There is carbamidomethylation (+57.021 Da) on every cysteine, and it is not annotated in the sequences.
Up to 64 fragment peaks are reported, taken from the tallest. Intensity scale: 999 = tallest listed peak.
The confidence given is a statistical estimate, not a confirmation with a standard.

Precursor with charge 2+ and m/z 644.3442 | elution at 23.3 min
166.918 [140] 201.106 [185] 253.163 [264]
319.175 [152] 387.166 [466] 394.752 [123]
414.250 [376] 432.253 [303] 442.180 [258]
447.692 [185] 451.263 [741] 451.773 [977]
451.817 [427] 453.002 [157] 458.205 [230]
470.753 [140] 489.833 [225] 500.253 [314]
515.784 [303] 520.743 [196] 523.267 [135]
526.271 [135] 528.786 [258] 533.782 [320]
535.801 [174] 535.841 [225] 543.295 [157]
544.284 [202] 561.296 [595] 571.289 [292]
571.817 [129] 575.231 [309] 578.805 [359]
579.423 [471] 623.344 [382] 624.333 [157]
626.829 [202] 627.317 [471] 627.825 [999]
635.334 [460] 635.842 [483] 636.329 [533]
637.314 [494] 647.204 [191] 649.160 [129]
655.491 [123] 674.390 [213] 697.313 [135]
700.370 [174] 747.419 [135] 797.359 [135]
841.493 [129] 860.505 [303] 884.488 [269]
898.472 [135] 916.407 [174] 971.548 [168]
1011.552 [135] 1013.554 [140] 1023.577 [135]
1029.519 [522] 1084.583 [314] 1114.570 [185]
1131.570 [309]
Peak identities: 319.18 y3; 432.25 y4; 561.30 y5; 451.26 y8^2; 515.78 y9^2; 387.17 b3; 458.21 b4; 571.29 b5; 528.79 b9^2; 414.25 y4-H2O; 543.30 y5-H2O; 700.37 y6-NH3; 884.49 y8-NH3; 1013.55 y9-NH3; 1084.58 y10-NH3; 635.33 precursor-H2O^2; 635.84 precursor-NH3^2
Sequence: WAEALREISGR
Probability correct: 0.99
Modified residues: none
Mass error: +0.6 ppm
Explained intensity: 31%
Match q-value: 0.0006
Order not fixed by the main ion series: W1-A2, G10-R11

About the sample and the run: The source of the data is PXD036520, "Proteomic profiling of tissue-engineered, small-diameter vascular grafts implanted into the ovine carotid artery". The sample is from Ovis aries. Proteolysis: trypsin. Data were collected on timsTOF Pro.